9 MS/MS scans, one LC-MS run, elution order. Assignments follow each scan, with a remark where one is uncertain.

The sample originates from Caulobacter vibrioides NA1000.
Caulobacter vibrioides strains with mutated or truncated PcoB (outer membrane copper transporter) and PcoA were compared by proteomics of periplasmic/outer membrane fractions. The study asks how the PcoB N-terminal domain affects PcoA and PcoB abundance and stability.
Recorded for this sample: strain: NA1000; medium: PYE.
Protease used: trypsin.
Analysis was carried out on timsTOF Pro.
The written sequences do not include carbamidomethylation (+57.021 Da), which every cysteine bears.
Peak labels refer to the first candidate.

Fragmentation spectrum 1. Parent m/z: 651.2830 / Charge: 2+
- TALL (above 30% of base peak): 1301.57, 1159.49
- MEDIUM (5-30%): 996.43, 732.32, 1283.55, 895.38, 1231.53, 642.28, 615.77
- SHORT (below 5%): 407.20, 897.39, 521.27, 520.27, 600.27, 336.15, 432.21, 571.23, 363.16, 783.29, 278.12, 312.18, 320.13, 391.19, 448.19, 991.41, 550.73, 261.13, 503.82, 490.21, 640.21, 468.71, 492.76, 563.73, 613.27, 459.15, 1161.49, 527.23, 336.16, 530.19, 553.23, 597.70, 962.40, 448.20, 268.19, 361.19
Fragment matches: 312.18 y2 +HR | 520.27 y4 +AH | 732.32 y6 +DD(-h2o) | 895.38 y7 +Y | 448.19 y7^2 | 996.43 y8 +T | 1159.49 y9 +Y | 615.77 y10^2 +A | 407.20 b4 | 432.21 y3-NH3 | 600.27 y5-NH3 | 490.21 y8-NH3^2 | 642.28 precursor-H2O^2 | 1301.57 precursor
Leading candidate: AAYTYDD(-h2o)AHHR
Probability: 0.60
Lower-ranked matches: AAYTYD(-h2o)DAHHR 0.25
The doubt is over which residue is modified.

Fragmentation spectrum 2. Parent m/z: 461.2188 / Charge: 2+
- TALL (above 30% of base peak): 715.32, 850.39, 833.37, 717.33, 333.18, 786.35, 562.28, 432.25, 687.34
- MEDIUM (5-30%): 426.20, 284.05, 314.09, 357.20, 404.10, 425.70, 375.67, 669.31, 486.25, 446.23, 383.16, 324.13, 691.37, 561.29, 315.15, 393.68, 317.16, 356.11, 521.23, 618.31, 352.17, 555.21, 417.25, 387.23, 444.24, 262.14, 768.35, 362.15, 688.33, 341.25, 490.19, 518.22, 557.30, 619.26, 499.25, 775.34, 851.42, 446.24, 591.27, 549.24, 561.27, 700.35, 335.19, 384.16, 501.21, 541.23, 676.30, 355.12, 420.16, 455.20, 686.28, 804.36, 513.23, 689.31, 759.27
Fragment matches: 262.14 y2 +DK | 333.18 y3 +A | 432.25 y4 +V | 561.29 y5 +E | 618.31 y6 +G | 687.34 y7 +S(-h2o) | 850.39 y8 +Y | 425.70 y8^2 | 490.19 b5 | 669.31 y7-H2O | 833.37 y8-NH3
Leading candidate: AYS(-h2o)GEVADK
Probability: 0.90
Lower-ranked matches: none

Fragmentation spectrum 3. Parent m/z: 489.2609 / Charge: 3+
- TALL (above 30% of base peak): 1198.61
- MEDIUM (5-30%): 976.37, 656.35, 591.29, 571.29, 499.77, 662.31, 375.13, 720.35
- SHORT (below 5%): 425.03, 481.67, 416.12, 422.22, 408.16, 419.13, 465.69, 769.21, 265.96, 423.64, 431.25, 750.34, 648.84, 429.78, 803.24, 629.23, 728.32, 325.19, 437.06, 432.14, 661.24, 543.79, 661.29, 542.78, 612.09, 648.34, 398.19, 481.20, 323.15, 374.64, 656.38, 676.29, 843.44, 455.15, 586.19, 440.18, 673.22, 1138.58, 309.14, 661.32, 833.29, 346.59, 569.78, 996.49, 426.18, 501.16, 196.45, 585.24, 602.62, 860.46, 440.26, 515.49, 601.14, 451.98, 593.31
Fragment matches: 440.26 y4 | 860.46 y7 +TYR | 542.78 y9^2 +SH | 571.29 y10^2 +G | 1198.61 y11 +G | 656.35 y12^2 +I | 325.19 b4 | 843.44 y7-NH3 | 591.29 y11-NH3^2
Leading candidate: GPIGGSHTYRPPAR
Probability: 0.65
Lower-ranked matches: GPLGGSHTYRPPAR 0.20
These differ only by I and L, which have the same mass.

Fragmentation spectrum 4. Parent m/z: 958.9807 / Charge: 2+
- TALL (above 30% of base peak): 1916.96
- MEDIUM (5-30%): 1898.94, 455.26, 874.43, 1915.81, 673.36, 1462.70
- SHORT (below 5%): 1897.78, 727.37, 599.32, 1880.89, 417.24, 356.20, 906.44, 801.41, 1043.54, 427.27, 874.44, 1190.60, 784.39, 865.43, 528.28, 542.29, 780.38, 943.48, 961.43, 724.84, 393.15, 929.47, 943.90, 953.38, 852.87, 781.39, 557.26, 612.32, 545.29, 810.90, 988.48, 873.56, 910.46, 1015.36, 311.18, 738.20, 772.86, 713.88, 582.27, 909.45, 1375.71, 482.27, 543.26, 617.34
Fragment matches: 417.24 y3 +EIR | 545.29 y4 +Q | 673.36 y5 +Q | 801.41 y6 +Q | 929.47 y7 +Q | 1043.54 y8 +N | 1190.60 y9 +F | 1462.70 y12 +SGQ | 781.39 y13^2 +V | 909.45 y16^2 +AQG | 356.20 b4 | 455.26 b5 +V | 542.29 b6 +S | 599.32 b7 +G | 727.37 b8 +Q | 874.44 b9 +F | 988.48 b10 +N | 528.28 y4-NH3 | 784.39 y6-NH3 | 865.43 y15-NH3^2 | 427.27 a5 | 1916.96 precursor
Leading candidate: VAQGVSGQFNQQQQEIR
Probability: 0.99
Lower-ranked matches: none

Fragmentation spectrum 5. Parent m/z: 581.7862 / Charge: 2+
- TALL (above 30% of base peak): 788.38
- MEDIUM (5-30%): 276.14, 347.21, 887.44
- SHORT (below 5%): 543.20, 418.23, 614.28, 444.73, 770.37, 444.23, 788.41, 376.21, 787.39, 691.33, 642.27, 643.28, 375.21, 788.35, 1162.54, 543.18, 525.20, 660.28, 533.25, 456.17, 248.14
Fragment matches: 418.23 y4 | 533.25 y5 +D | 691.33 y7 +AS | 788.38 y8 +P | 887.44 y9 +V | 444.23 y9^2 | 276.14 b3 +AGF | 375.21 b4 +V | 770.37 y8-H2O | 248.14 a3 | 347.21 a4 | 543.20 int(PASDGN(deam)) | 444.73 y9^2 M+1
Leading candidate: AGFVPASDGN(deam)VK
Probability: 0.85
Lower-ranked matches: none

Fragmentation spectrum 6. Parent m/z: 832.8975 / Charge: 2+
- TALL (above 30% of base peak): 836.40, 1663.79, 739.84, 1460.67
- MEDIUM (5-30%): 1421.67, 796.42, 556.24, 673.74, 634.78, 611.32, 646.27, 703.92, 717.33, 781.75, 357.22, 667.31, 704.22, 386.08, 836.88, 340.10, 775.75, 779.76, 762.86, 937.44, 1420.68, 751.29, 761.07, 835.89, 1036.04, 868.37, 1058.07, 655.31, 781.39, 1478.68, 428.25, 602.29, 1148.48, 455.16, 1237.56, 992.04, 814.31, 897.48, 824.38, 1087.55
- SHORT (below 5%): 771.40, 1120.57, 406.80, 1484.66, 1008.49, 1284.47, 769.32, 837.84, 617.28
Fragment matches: 357.22 y4 | 428.25 y5 +A | 1120.57 y12 | 769.32 b8 | 868.37 b9 +V | 1237.56 b13 | 1421.67 b15 +AL | 1478.68 b16 +G | 739.84 b16^2 | 751.29 b8-H2O | 1148.48 b12-H2O | 646.27 b14-NH3^2 | 1460.67 b16-H2O | 824.38 precursor-NH3^2
Leading candidate: SSAPSDSHVPSNAALGPA
Probability: 0.85
Lower-ranked matches: none

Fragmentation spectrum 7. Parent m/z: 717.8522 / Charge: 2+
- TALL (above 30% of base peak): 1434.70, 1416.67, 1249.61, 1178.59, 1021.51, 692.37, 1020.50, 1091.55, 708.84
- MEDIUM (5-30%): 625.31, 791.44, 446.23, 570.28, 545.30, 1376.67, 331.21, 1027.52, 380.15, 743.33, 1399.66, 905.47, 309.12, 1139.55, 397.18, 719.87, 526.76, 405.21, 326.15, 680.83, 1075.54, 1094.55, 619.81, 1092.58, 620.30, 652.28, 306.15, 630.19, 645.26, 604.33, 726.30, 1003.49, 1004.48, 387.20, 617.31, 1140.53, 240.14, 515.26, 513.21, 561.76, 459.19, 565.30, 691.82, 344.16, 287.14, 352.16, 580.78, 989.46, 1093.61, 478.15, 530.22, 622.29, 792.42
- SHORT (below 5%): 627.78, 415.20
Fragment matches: 331.21 y3 +GVR | 446.23 y4 +D | 545.30 y5 +V | 692.37 y6 +F | 791.44 y7 +V | 905.47 y8 +N | 1020.50 y9 +N(deam) | 1091.55 y10 +A | 1178.59 y11 +S | 1249.61 y12 +A | 625.31 y12^2 | 344.16 b4 | 415.20 b5 +A | 530.22 b6 +N(deam) | 743.33 b8 +NV | 989.46 b10 +FV | 1003.49 y9-NH3 | 580.78 y11-H2O^2 | 680.83 y13-NH3^2 | 326.15 b4-H2O | 397.18 b5-H2O | 726.30 b8-NH3 | 387.20 a5 | 708.84 precursor-H2O^2 | 1434.70 precursor | 1021.51 y9 M+1
Leading candidate: GQASAN(deam)NVFVDGVR
Probability: 0.99
Lower-ranked matches: none

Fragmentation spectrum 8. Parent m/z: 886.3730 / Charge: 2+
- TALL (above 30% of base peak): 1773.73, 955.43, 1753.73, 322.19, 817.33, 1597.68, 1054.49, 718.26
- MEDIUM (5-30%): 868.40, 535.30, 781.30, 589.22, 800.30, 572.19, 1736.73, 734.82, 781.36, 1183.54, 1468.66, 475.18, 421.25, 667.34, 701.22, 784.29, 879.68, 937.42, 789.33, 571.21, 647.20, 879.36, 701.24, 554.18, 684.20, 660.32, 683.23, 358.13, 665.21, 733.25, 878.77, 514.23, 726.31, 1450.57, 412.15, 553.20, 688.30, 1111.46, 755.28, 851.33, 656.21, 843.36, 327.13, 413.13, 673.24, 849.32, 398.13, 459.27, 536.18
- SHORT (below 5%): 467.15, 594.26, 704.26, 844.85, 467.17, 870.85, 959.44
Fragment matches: 322.19 y2 +FR | 421.25 y3 +V | 535.30 y4 +N | 781.36 y6 +DM | 868.40 y7 +S | 955.43 y8 +S | 1054.49 y9 +V | 1183.54 y10 +E | 1468.66 y13 +GNN | 734.82 y13^2 | 1597.68 y14 +E | 475.18 b5 | 589.22 b6 +N | 718.26 b7 +E | 817.33 b8 +V | 1450.57 b14 | 937.42 y8-H2O | 726.31 y13-NH3^2 | 571.21 b6-H2O | 572.19 b6-NH3 | 701.24 b7-NH3 | 800.30 b8-NH3 | 789.33 a8 | 358.13 int(NNE)
Leading candidate: SSEGNNEVSSDMNVFR
Probability: 0.90
Lower-ranked matches: none

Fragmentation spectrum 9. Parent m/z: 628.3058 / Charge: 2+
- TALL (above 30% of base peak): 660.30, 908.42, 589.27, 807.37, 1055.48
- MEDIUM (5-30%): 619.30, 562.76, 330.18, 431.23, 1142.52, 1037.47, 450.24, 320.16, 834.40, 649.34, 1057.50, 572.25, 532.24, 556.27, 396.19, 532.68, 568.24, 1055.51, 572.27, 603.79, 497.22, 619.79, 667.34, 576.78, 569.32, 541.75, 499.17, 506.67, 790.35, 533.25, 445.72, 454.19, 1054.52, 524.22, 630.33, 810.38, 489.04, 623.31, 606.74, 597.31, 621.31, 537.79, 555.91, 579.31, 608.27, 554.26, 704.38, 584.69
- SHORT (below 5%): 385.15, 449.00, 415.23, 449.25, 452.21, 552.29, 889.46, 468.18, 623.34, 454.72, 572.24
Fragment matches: 532.24 y4 | 589.27 y5 +G | 660.30 y6 +A | 807.37 y7 +F | 908.42 y8 +T | 454.72 y8^2 | 1055.48 y9 +F | 1142.52 y10 +S | 667.34 b6 | 572.24 y5-NH3 | 790.35 y7-NH3 | 1037.47 y9-H2O | 562.76 y10-H2O^2 | 330.18 b3-H2O | 431.23 b4-H2O | 619.30 precursor-H2O^2 | 619.79 precursor-NH3^2 | 320.16 int(TFA) | 396.19 int(FTF)
Leading candidate: LSFTFAGNNQ(deam)R
Probability: 0.70
Lower-ranked matches: LSFTFAGNN(deam)QR 0.15; LSFTFAGN(deam)NQR 0.15
The doubt is over which residue is modified.